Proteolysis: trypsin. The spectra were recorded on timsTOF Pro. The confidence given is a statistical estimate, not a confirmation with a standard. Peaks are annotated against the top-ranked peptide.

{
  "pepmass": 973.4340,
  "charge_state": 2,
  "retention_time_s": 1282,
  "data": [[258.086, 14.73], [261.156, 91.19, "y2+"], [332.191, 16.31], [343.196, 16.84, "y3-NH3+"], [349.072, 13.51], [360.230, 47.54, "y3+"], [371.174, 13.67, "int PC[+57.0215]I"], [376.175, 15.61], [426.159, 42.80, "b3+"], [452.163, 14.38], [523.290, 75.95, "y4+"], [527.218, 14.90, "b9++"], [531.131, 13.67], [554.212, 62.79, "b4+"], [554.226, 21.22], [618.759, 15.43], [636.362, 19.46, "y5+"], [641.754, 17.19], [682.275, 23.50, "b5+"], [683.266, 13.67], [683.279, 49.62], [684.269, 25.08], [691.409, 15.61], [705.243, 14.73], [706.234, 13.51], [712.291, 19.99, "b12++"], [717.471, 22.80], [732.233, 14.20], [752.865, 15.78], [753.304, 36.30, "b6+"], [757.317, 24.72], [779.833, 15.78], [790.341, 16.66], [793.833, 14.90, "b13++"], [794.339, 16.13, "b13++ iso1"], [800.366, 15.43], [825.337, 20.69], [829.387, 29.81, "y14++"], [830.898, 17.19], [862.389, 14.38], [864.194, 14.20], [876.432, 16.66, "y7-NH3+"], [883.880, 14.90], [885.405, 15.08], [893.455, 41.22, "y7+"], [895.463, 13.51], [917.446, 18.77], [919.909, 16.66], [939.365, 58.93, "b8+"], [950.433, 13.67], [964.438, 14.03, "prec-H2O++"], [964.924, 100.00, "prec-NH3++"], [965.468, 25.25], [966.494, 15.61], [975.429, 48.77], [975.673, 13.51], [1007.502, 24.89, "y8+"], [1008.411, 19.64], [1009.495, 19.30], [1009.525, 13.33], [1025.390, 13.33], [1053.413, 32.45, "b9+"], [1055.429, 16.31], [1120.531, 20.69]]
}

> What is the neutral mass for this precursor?
The m/z less the proton mass (1.00728), all multiplied by 2, is 1944.853 Da.

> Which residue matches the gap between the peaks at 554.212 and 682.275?
Gap: 128.063 | Match: glutamine (Q) | Residue mass: 128.059

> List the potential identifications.
#1 C[+57.0215]QHQQAADNPC[+57.0215]IYVNK	99%

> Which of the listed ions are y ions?
y2, y3, y4, y5, y7, y8 and y14.

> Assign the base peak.
m/z: 964.924 | Ion: prec-NH3++ | Description: the whole peptide after loss of ammonia

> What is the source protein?
TFIIS-type domain-containing protein (EDS130_LOCUS17692, A0A814KSS4, Adineta ricciae), residues 68 to 83 (shared; other genes: 2).